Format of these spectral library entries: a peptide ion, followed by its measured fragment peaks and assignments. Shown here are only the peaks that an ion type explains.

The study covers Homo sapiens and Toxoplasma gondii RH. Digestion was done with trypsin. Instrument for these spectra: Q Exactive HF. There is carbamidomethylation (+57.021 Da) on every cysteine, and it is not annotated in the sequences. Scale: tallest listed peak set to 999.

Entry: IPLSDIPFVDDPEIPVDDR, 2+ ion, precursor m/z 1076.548
<peaks>
1513.718 : 999 <y13>
1416.652 : 86 <y12>
1170.531 : 99 <y10>
1055.495 : 115 <y9>
940.475 : 837 <y8>
714.382 : 68 <y6>
639.371 : 48 <b6>
611.380 : 81 <a6>
601.294 : 116 <y5>
584.268 : 14 <y5-NH3>
574.248 : 33 <internal PFVDD>
526.289 : 159 <b5>
508.278 : 18 <b5-H2O>
498.293 : 42 <a5>
413.204 : 100 <internal PLSD>
290.147 : 29 <y2>
211.144 : 16 <b2>
175.119 : 13 <y1>
</peaks>
Probability: 0.99

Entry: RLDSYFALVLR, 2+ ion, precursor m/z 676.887
<peaks>
1196.671 : 458 <y10>
1083.585 : 542 <y9>
1065.566 : 639 <b9>
968.567 : 642 <y8>
966.515 : 999 <b8>
853.422 : 584 <b7>
782.387 : 106 <b6>
668.378 : 897 <p-NH3^2>
385.221 : 143 <b3>
271.177 : 45 <y2-NH3>
229.119 : 37 <internal LD>
201.123 : 56 <internal LD-CO>
175.120 : 189 <y1>
136.076 : 143 <immonium Y>
120.081 : 258 <immonium F>
</peaks>
Probability: 0.99

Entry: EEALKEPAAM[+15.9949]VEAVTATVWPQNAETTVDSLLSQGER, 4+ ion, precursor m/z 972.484
<peaks>
1844.878 : 430 <y17>
1619.774 : 261 <y15>
1505.744 : 204 <y14>
1434.701 : 348 <y13>
1385.679 : 106 <b13>
1305.663 : 653 <y12>
1204.615 : 346 <y11>
1185.579 : 82 <b11>
1103.567 : 449 <y10>
1086.521 : 267 <b10>
1068.494 : 101 <b10-H2O>
1056.525 : 134 <y19-H2O^2>
1015.990 : 556 <y18^2>
1007.465 : 90 <y18-NH3^2>
1004.503 : 999 <y9>
939.462 : 119 <b9>
922.953 : 426 <y17^2>
921.464 : 164 <b9-H2O>
913.942 : 205 <y17-H2O^2>
889.476 : 371 <y8>
872.431 : 50 <y8-NH3>
870.432 : 152 <b17-H2O^2>
868.432 : 63 <b8>
802.451 : 134 <y7>
793.392 : 118 <b15^2>
784.389 : 123 <b15-H2O^2>
743.369 : 80 <b14^2 isotope>
742.869 : 54 <b14^2>
700.352 : 131 <b6>
693.337 : 231 <b13^2>
689.362 : 296 <y6>
682.337 : 53 <b6-H2O>
657.817 : 161 <b12^2>
648.814 : 40 <b12-H2O^2>
615.285 : 59 <internal PAAM[+15.9949]VE>
593.297 : 75 <b11^2>
576.275 : 288 <y5>
543.760 : 83 <b10^2>
540.243 : 88 <internal PQNAE>
534.758 : 68 <b10-H2O^2>
489.244 : 43 <y4>
411.197 : 54 <internal PQNA>
361.184 : 41 <y3>
</peaks>
Probability: 0.99

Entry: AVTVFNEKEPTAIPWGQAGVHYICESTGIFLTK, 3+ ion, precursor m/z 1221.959
<peaks>
1724.851 : 118 <y15>
1568.774 : 337 <y13>
1431.715 : 243 <y12>
1400.742 : 336 <b13>
1382.726 : 71 <b13-H2O>
1323.678 : 294 <y24^2>
1287.650 : 99 <b12>
1268.652 : 230 <y11>
1215.621 : 75 <y22-H2O^2>
1189.601 : 70 <b22-H2O^2>
1155.571 : 218 <y10>
1132.563 : 999 <y20^2>
1123.553 : 111 <y20-H2O^2>
1018.521 : 380 <b9>
1000.502 : 106 <b9-H2O>
991.003 : 109 <y18^2>
982.485 : 33 <y18-NH3^2>
898.456 : 40 <y16^2>
889.470 : 34 <b8>
866.502 : 55 <y8>
784.895 : 91 <y13^2>
779.463 : 28 <y7>
761.379 : 70 <b7>
743.364 : 45 <b7-H2O>
678.420 : 36 <y6>
508.314 : 94 <y4>
501.227 : 24 <internal NEKE>
469.220 : 31 <internal PWGQ>
383.230 : 19 <internal PTAI>
371.230 : 24 <b4>
361.244 : 26 <y3>
353.219 : 43 <b4-H2O>
272.161 : 33 <b3>
254.150 : 28 <b3-H2O>
248.161 : 27 <y2>
</peaks>
Probability: 0.99